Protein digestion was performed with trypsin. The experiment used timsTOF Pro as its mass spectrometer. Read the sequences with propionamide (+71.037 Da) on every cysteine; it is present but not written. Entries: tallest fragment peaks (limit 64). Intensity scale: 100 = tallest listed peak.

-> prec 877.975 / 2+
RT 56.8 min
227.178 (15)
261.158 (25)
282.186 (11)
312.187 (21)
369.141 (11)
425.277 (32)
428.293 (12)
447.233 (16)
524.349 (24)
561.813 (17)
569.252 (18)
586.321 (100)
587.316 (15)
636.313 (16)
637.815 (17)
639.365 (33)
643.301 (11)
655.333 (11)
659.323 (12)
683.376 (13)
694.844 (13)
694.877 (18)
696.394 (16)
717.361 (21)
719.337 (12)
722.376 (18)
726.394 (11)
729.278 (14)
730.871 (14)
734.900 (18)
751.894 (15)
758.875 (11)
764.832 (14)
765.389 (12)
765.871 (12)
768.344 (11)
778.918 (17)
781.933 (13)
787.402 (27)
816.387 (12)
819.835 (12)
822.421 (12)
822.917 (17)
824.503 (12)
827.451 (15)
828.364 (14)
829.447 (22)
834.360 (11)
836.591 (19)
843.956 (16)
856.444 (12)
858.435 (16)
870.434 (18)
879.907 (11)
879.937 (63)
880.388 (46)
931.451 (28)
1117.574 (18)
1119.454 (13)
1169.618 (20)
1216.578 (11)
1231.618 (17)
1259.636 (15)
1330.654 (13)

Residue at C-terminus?
Lysine (K).

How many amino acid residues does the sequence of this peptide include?
The peptide has 16 residues.

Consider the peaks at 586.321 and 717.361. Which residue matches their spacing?
The residue matching the gap of 131.040 is methionine (M), residue mass 131.040.

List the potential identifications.
TPILVDGKDVMPEVNK
Estimated confidence: high

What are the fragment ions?
- y2, 261.158
- b3, 312.187
- b4, 425.277
- b5, 524.349
- y5, 586.321
- b6, 639.365
- b7, 696.394
- y6, 717.361
- y13++, 722.376
- y14++, 778.918
- b8, 824.503
- y15++, 827.451
- y8, 931.451
- b11, 1169.618
- y11, 1231.618
- y12, 1330.654